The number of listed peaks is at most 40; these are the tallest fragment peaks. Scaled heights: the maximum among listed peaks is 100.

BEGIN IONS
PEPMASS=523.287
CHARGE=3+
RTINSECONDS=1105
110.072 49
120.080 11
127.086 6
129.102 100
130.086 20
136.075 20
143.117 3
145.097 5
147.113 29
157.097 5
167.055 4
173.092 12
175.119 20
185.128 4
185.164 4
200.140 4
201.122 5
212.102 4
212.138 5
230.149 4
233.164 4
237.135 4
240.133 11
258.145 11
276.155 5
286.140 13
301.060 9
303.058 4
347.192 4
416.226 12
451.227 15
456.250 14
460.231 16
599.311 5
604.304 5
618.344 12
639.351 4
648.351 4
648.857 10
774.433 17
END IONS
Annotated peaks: 147.113 y1, 276.155 y2, 347.192 y3, 618.344 y6, 774.433 y8, 456.250 y9 2+, 648.351 y13 2+, 129.102 y1-H2O, 130.086 y1-NH3, 258.145 y2-H2O, 639.351 b6-H2O, 286.140 int. EGV, 110.072 H immonium
Leading candidate: [Carbamyl]-TKEGVVHGVATVAEK [confident, 99%]
Molecular formula: C67H114N20O23; Theoretical neutral mass: 1566.8366 Da; Explained intensity: 57%; From protein: Alpha-synuclein (SNCA, P37840); Residues: 44-58; Observed mass: 1566.839 Da

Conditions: This one is from Homo sapiens. Experimental condition: material: lung tissue; clinical group: adjacent non-tumor lung; method: label-free LC-MS/MS, Q Exactive, basic reversed-phase fractionation; fraction: bRPLC fraction 07. Protein digestion was performed with trypsin. Frag. method: HCD.